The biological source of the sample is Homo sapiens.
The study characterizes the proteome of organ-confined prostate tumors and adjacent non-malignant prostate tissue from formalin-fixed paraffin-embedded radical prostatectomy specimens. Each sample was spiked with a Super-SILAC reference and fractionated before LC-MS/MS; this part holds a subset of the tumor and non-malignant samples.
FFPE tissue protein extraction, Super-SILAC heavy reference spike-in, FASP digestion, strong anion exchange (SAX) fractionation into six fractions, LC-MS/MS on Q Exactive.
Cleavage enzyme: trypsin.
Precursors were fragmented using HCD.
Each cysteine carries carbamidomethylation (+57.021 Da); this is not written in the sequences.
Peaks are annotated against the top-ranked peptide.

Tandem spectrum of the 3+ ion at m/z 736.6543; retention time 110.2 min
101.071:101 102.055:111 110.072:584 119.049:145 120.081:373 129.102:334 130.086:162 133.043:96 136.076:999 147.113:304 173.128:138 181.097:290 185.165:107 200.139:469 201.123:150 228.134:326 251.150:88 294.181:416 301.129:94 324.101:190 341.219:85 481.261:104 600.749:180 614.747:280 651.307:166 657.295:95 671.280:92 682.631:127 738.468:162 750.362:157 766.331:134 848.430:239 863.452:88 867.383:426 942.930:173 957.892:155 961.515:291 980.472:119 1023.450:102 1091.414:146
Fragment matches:
| m/z | ion |
|---|---|
| 147.113 | y1 |
| 294.181 | y2 |
| 651.307 | y5 |
| 766.331 | y6 |
| 867.383 | y7 |
| 980.472 | y8 |
| 942.930 | y15++ |
| 324.101 | b2 |
| 614.747 | b9++ |
| 957.892 | b15++ |
| 129.102 | y1-H2O |
| 130.086 | y1-NH3 |
| 251.150 | internal-HL |
| 101.071 | imm. Q |
| 102.055 | imm. E |
| 110.072 | imm. H |
| 120.081 | imm. F |
| 133.043 | imm. C(cam) |
| 136.076 | imm. Y |
Proposed peptide: YCCEHLLDHITN(deam)NQDFK (fairly confident, 90%)
Modified residues: deamidation on N12; Theoretical neutral mass: 2206.9412 Da; Precursor error: -0.1 ppm; Protein: Protein phosphatase 1A (PPM1A, P35813); Location: 70-86; Taxon: Homo sapiens; Order not fixed by the main ion series: Y1-C2, C3-H9, N13-D15